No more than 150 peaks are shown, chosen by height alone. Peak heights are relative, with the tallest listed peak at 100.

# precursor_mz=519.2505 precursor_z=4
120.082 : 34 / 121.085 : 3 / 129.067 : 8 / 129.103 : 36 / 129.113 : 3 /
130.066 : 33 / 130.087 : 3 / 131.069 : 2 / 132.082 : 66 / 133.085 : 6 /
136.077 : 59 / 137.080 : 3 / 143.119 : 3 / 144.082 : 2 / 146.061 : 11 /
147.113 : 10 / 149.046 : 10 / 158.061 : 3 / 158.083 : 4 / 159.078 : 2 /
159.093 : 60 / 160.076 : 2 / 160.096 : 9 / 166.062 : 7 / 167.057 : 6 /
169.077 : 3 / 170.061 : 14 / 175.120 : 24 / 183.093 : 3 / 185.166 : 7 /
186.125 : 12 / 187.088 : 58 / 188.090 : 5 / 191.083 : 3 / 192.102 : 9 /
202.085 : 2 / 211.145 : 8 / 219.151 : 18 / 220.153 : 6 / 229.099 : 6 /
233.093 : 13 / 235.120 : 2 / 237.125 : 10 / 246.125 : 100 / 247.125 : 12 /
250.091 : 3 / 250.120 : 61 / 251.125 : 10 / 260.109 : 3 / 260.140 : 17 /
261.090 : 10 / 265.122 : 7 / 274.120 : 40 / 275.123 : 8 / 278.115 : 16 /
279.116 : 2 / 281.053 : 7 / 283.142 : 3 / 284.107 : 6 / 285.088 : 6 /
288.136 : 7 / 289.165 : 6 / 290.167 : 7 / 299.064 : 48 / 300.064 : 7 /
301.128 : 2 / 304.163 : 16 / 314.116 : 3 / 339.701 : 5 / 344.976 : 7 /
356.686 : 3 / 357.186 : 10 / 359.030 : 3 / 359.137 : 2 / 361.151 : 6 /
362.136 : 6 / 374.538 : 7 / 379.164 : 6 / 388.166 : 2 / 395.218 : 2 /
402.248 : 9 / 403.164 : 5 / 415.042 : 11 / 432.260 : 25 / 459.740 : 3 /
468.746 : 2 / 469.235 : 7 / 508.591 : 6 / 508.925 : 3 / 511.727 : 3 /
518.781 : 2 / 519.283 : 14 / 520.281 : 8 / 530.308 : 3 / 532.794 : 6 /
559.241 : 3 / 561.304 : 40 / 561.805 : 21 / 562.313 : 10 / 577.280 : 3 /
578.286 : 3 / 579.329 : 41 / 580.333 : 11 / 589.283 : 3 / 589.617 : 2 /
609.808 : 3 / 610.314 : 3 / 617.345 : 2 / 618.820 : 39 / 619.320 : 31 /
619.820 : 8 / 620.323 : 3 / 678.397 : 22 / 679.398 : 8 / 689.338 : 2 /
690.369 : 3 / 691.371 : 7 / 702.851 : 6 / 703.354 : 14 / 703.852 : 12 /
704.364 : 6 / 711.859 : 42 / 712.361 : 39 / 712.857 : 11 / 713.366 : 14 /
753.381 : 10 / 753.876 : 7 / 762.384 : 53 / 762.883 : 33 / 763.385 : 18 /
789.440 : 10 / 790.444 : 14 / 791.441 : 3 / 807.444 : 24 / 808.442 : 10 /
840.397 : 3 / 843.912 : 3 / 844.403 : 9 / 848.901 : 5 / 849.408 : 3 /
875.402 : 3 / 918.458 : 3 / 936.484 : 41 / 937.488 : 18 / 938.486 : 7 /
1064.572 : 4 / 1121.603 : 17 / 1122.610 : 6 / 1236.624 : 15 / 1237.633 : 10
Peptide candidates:
- SWNYTWDGKEEVFKER	0.99
Modifications: none
Share of listed intensity explained: 63%
Neutral mass: 2072.973 Da
Order taken from the database: S1-W2
Labelled peaks: 175.120 is y1; 304.163 is y2; 432.260 is y3; 579.329 is y4; 290.167 is y4^2+; 678.397 is y5; 339.701 is y5^2+; 807.444 is y6; 936.484 is y7; 468.746 is y7^2+; 1064.572 is y8; 532.794 is y8^2+; 1121.603 is y9; 561.304 is y9^2+; 374.538 is y9^3+; 1236.624 is y10; 618.820 is y10^2+; 711.859 is y11^2+; 762.384 is y12^2+; 508.591 is y12^3+; 843.912 is y13^2+; 274.120 is b2; 388.166 is b3; 395.218 is y6-H2O^2+; 459.740 is y7-H2O^2+; 609.808 is y10-H2O^2+; 702.851 is y11-H2O^2+; 753.381 is y12-H2O^2+; 246.125 is a2; 186.125 is internal GK; 237.125 is internal YT-CO; 250.120 is internal NY-CO; 260.140 is internal TW-CO; 265.122 is internal YT; 278.115 is internal NY; 288.136 is internal TW; 359.137 is internal WDG; 361.151 is internal NYT-H2O; 379.164 is internal NYT; 403.164 is internal TWD; 120.082 is F immonium; 129.113 is R immonium; 136.077 is Y immonium; 159.093 is W immonium; 121.085 is F immonium isotope; 137.080 is Y immonium isotope; 160.096 is W immonium isotope; 251.125 is internal NY-CO isotope; 275.123 is b2 isotope; 279.116 is internal NY isotope; 508.925 is y12^3+ isotope; 561.805 is y9^2+ isotope; 580.333 is y4 isotope; 610.314 is y10-H2O^2+ isotope; 619.320 is y10^2+ isotope; 619.820 is y10^2+ 2nd isotope; 620.323 is y10^2+ 3rd isotope; 679.398 is y5 isotope; 712.361 is y11^2+ isotope; 712.857 is y11^2+ 2nd isotope; 753.876 is y12-H2O^2+ isotope; 762.883 is y12^2+ isotope; 763.385 is y12^2+ 2nd isotope; 808.442 is y6 isotope; 937.488 is y7 isotope; 938.486 is y7 2nd isotope; 1122.610 is y9 isotope; 1237.633 is y10 isotope

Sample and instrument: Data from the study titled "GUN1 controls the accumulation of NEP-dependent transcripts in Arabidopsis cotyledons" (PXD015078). Source organism: Arabidopsis thaliana. Peptides were produced with trypsin as the protease. Acquisition instrument: Q Exactive.